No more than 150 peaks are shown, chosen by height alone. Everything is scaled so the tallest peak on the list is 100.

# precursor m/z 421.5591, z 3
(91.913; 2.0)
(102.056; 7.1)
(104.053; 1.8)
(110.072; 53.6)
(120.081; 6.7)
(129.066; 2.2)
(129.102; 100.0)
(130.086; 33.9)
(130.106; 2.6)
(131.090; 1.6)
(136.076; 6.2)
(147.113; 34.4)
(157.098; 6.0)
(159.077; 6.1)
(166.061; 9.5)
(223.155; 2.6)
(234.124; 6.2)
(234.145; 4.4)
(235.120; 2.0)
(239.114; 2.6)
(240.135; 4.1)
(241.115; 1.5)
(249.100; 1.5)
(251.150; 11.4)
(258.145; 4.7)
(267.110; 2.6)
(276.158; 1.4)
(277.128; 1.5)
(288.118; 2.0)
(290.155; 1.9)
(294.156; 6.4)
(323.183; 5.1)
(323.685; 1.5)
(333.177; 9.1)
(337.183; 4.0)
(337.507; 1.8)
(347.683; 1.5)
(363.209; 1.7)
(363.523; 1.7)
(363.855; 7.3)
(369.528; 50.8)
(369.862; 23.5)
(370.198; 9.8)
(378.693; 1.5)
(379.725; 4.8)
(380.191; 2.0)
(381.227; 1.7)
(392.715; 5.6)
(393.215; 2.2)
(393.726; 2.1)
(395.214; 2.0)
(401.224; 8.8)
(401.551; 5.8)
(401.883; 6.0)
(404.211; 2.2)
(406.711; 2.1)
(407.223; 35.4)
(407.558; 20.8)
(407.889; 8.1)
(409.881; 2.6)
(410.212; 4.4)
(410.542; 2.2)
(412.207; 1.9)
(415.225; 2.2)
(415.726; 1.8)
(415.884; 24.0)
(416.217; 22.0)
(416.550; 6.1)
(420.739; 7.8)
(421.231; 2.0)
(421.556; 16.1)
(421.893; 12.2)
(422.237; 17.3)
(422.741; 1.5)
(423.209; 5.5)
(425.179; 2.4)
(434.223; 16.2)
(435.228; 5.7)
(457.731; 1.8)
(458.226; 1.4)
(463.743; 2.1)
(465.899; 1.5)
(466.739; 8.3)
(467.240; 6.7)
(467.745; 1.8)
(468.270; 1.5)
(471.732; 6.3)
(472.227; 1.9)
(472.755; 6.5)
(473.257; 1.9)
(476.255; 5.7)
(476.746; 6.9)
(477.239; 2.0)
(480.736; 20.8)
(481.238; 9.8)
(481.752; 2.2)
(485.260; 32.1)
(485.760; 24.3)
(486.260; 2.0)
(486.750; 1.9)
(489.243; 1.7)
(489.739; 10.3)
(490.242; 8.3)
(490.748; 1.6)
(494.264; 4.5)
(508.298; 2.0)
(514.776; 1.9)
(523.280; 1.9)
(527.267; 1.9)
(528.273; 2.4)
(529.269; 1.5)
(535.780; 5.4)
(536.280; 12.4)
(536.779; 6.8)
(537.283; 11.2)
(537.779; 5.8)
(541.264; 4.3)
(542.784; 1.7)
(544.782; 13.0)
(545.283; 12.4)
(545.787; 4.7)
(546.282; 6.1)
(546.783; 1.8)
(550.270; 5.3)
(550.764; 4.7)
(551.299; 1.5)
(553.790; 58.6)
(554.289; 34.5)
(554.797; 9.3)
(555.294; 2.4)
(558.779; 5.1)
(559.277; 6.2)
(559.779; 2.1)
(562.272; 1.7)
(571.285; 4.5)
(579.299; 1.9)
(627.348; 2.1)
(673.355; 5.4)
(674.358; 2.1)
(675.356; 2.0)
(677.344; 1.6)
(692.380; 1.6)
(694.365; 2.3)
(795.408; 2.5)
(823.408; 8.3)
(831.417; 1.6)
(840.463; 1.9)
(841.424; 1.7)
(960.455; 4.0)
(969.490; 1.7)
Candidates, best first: {"RHERIHTGEK": "tentative", "RHQ(+0.98)RIHTGEK": "doubtful"}
Different peptides fit this precursor.
Fragment matches (top candidate):
Imm-E	102.056
Imm-H	110.072
y1-H2O	129.102
y1-NH3	130.086
y1-H2O iso1	130.106
y1-NH3 iso1	131.090
y1	147.113
y2-H2O	258.145
y2	276.158
int(TGE)	288.118
b4^2	290.155
y3	333.177
y9^3	369.528
y9^3 iso1	369.862
y9^3 iso2	370.198
a3	395.214
b6-NH3^2	406.711
b6^2	415.225
b6^2 iso1	415.726
prec-NH3^3	415.884
prec-NH3^3 iso1	416.217
prec-NH3^3 iso2	416.550
b3	423.209
int(HTGE)	425.179
y4	434.223
y4 iso1	435.228
y8-H2O^2	476.255
y8-NH3^2	476.746
y8^2	485.260
y8^2 iso1	485.760
y8^2 iso2	486.260
b8^2	494.264
int(RIHT)	508.298
y9-H2O^2	544.782
y9-H2O^2 iso1	545.283
y9-H2O^2 iso2	545.787
b9-NH3^2	550.270
y9^2	553.790
y9^2 iso1	554.289
b9^2	558.779
b9^2 iso1	559.277
b9^2 iso2	559.779
y5	571.285
b4	579.299
b5	692.380
y7	840.463
y8	969.490

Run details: The analysed material came from Homo sapiens. The sample: strain: U2OS; treatment: untreated; time: 0 h; extract: His10-SUMO-2 conjugate purification (denaturing). Which fragmentation method? HCD.